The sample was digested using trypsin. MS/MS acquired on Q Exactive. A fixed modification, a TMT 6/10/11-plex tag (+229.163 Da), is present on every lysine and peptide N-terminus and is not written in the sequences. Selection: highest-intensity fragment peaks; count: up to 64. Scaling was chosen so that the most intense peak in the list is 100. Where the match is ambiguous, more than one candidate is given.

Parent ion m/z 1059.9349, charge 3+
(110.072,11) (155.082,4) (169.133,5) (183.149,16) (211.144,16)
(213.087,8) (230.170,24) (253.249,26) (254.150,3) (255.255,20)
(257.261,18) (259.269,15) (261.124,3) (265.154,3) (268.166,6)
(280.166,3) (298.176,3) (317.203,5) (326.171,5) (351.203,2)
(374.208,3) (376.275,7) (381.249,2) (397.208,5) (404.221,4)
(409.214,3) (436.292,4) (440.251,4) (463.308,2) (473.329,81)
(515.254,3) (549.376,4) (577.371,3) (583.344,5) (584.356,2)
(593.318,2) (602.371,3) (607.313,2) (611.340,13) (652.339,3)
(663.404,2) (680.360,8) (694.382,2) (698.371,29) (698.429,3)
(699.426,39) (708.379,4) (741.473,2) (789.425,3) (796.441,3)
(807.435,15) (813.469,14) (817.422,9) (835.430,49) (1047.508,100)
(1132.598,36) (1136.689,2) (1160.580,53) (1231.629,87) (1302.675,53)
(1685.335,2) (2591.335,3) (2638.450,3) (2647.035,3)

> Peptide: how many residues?
25 amino acid residues.

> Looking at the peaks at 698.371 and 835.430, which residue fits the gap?
Difference 137.059, in line with histidine (H) (residue mass 137.059).

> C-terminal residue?
It is lysine (K).

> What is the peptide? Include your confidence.
SFFSHPDLAALPIYPVGPLLNPEPK - 0.99

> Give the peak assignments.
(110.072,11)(immonium H) (155.082,4)(internal-GP) (169.133,5)(n/a) (183.149,16)(internal-LP-CO) (211.144,16)(internal-LP)
(213.087,8)(internal-PD) (230.170,24)(cleaved tag) (253.249,26)(n/a) (254.150,3)(internal-PVG) (255.255,20)(n/a)
(257.261,18)(n/a) (259.269,15)(n/a) (261.124,3)(internal-YP) (265.154,3)(n/a) (268.166,6)(internal-GPL)
(280.166,3)(n/a) (298.176,3)(n/a) (317.203,5)(b1) (326.171,5)(internal-PDL) (351.203,2)(internal-PVGP)
(374.208,3)(internal-PIY) (376.275,7)(y1) (381.249,2)(internal-GPLL) (397.208,5)(internal-PDLA) (404.221,4)(n/a)
(409.214,3)(b5-H2O++) (436.292,4)(n/a) (440.251,4)(n/a) (463.308,2)(n/a) (473.329,81)(y2)
(515.254,3)(b7-H2O++) (549.376,4)(n/a) (577.371,3)(internal-PVGPLL) (583.344,5)(a3) (584.356,2)(y3-H2O)
(593.318,2)(n/a) (602.371,3)(y3) (607.313,2)(b9-H2O++) (611.340,13)(b3) (652.339,3)(n/a)
(663.404,2)(n/a) (680.360,8)(b4-H2O) (694.382,2)(n/a) (698.371,29)(b4) (698.429,3)(n/a)
(699.426,39)(y4) (708.379,4)(b11++) (741.473,2)(n/a) (789.425,3)(n/a) (796.441,3)(y5-NH3)
(807.435,15)(a5) (813.469,14)(y5) (817.422,9)(b5-H2O) (835.430,49)(b5) (1047.508,100)(b7)
(1132.598,36)(n/a) (1136.689,2)(y8) (1160.580,53)(n/a) (1231.629,87)(b9) (1302.675,53)(b10)
(1685.335,2)(n/a) (2591.335,3)(n/a) (2638.450,3)(n/a) (2647.035,3)(n/a)

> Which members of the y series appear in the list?
y1, y2, y3, y4, y5 and y8.

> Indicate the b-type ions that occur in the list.
b1, b3, b4, b5, b7, b9, b10 and b11.

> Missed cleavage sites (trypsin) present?
Count: 0.

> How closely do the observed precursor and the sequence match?
That is an error of +4.7 ppm, since the calculated m/z is 1059.9299.